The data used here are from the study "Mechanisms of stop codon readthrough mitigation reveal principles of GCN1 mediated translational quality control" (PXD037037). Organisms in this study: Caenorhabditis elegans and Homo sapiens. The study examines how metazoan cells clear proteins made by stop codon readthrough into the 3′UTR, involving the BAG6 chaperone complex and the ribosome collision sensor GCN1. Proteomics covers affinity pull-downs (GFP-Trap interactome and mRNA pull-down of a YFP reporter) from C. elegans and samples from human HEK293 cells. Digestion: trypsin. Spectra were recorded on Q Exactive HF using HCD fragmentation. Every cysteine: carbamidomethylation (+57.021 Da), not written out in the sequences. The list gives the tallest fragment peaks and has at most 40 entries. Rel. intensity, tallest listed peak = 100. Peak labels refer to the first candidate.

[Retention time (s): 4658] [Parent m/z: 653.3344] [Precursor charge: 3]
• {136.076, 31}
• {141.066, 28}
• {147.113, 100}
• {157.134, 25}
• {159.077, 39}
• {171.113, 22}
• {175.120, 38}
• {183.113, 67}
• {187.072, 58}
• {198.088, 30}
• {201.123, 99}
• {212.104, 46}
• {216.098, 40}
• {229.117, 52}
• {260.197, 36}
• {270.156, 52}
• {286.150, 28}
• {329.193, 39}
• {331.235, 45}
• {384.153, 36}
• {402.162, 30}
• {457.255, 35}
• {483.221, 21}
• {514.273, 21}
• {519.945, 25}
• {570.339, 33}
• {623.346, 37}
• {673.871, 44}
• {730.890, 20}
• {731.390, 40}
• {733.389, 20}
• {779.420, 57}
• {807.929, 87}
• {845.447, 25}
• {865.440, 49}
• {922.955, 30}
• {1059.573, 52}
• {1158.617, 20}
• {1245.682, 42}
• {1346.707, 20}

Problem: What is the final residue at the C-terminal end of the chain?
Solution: Residue: lysine (K).

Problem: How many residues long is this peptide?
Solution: A total of 18 residues.

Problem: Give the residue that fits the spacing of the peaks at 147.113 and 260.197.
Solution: The gap amounts to 113.084; the matching residue is leucine or isoleucine (L/I) at residue mass 113.084.

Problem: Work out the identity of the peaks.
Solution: {"y1 +K": 147.113, "y2 +L": 260.197, "y3 +A": 331.235, "y7": 845.447, "y9 +TL": 1059.573, "y11 +SV": 1245.682, "y11++": 623.346, "y12++ +T": 673.871, "y13++ +N": 730.890, "y14++ +P": 779.420, "y15++ +G": 807.929, "y16++ +N(+0.98)": 865.440, "y17++ +D": 922.955, "b2 +LD": 229.117, "a2": 201.123, "int. DA-CO": 159.077, "int. DA": 187.072, "int. NT-H2O": 198.088, "int. PN": 212.104, "int. NT": 216.098, "int. RE": 286.150, "int. N(+0.98)GPN": 384.153}

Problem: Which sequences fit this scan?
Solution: LDN(+0.98)GPNTSVTLNREDALK
Estimated probability: 99%

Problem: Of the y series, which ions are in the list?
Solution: y1, y2, y3, y7, y9, y11, y12, y13, y14, y15, y16 and y17.

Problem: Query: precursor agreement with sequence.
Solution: By calculation the m/z is 653.3324, which means an error of +3.1 ppm.

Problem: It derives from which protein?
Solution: Probable pyruvate dehydrogenase E1 component subunit alpha, mitochondrial (pdha-1, P52899, Caenorhabditis elegans), residues 40 to 57.